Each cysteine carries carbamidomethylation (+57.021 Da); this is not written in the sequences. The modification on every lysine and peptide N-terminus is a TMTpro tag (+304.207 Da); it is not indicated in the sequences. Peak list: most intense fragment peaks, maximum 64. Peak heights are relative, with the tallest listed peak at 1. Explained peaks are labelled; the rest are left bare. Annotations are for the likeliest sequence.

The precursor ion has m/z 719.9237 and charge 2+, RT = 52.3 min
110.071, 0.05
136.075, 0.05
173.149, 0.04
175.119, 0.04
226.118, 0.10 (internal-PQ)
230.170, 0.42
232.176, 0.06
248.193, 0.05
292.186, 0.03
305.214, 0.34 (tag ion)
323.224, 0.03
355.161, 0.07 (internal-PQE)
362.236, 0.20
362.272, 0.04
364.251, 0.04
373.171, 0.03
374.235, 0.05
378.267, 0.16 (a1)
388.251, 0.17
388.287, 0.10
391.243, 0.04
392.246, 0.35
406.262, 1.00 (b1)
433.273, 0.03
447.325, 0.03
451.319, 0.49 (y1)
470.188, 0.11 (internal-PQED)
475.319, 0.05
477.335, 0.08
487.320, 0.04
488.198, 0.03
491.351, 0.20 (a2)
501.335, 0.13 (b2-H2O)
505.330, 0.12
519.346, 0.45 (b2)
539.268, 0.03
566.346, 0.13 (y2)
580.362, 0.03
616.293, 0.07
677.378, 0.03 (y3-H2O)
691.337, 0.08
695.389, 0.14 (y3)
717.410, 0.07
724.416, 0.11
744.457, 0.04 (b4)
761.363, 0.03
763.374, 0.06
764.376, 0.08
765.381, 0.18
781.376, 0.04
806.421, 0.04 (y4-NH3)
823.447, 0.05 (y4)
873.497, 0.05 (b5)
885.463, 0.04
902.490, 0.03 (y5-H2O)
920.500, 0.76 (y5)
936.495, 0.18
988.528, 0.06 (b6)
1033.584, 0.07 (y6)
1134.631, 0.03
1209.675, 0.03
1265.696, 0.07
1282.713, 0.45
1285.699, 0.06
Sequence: TIPQEDK [firm]
PTMs: only the fixed ones
Molecular formula: C51[13C]14H109N11[15N]4O20
Calculated monoisotopic mass: 1437.8324 Da
Error: +0.3 ppm
Cleavages seen: 6 of 6
Precursor neutral mass: 1437.833 Da
Termini: one end was not made by the enzyme
Stretches of unproven order: none

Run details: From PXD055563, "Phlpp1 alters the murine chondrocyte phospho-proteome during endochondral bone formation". The sample under study is from Mus musculus. Conditions of this sample: material: chondrocytes; extract: total protein (unenriched); fraction: 12. Proteins were proteolysed with trypsin. MS instrument: Orbitrap Fusion Lumos.